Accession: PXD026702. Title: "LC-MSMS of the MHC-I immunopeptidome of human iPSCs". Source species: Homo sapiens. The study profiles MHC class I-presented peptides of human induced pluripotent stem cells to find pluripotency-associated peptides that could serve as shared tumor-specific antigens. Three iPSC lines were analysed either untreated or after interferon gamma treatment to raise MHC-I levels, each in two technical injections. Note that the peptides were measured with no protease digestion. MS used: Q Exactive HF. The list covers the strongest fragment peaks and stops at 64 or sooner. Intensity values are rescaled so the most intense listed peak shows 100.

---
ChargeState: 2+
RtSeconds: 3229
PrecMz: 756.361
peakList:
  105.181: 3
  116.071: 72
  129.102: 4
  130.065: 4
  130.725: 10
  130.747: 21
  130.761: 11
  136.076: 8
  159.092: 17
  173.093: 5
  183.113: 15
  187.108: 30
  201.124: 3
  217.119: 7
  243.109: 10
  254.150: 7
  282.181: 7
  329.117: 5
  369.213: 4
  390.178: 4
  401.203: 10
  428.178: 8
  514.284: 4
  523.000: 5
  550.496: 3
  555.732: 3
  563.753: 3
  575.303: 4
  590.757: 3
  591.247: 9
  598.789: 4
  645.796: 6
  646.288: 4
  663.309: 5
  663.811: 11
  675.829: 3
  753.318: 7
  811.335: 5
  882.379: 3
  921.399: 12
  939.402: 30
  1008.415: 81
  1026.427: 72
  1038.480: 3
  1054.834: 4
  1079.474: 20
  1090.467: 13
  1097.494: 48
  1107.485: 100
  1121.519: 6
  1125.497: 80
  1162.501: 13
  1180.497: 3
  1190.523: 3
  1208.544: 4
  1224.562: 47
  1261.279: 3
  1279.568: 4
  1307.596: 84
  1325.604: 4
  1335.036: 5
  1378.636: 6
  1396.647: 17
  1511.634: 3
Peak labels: 116.071 -> y1 +P | 187.108 -> y2 +A | 811.335 -> b7 | 939.402 -> b8 +Q | 1026.427 -> b9 +S | 1125.497 -> b10 +V | 1224.562 -> b11 +V | 1325.604 -> b12 +T | 663.309 -> b12^2+ | 1396.647 -> b13 +A | 369.213 -> y4-H2O | 1121.519 -> y11-H2O | 1008.415 -> b9-H2O | 1107.485 -> b10-H2O | 1307.596 -> b12-H2O | 1378.636 -> b13-H2O | 1097.494 -> a10 | 173.093 -> internal TA | 183.113 -> internal VT-H2O | 201.124 -> internal VT | 159.092 -> immonium W
Proposed peptide: WSVDHGEQSVVTAP
ID confidence: 0.75
Next best: SWVDHGEQSVVTAP - 0.20
These differ by one swap of neighbours.